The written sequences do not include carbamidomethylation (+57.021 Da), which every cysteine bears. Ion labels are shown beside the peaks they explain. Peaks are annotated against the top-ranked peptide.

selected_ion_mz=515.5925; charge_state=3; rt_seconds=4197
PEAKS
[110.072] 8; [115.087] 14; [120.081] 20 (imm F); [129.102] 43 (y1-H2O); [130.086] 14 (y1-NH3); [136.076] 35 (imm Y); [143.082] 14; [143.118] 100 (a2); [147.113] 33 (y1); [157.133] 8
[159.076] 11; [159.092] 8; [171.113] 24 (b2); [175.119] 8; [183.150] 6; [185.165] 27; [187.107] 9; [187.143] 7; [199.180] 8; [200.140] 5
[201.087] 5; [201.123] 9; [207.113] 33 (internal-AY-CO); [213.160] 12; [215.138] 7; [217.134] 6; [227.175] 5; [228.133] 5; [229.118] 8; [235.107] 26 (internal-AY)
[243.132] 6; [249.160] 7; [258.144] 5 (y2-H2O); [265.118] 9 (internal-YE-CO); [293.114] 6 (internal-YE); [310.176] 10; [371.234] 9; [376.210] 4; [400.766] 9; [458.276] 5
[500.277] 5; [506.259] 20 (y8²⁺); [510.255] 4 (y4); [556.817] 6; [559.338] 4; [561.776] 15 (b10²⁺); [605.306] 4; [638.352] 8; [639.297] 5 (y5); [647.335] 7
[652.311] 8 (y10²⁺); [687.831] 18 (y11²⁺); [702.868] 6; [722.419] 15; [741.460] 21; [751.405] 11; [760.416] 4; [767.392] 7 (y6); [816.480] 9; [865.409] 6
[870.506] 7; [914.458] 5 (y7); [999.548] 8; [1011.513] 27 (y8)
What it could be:
* GIAYEPFKESFEK: firm
PTMs: none | Molecular formula: C73H105N15O22 | Theoretical neutral mass: 1543.7559 Da | Precursor mass error: -0.1 ppm | Matched intensity: 56% | Bonds covered: 9 of 12 | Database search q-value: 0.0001

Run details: The protease used was trypsin.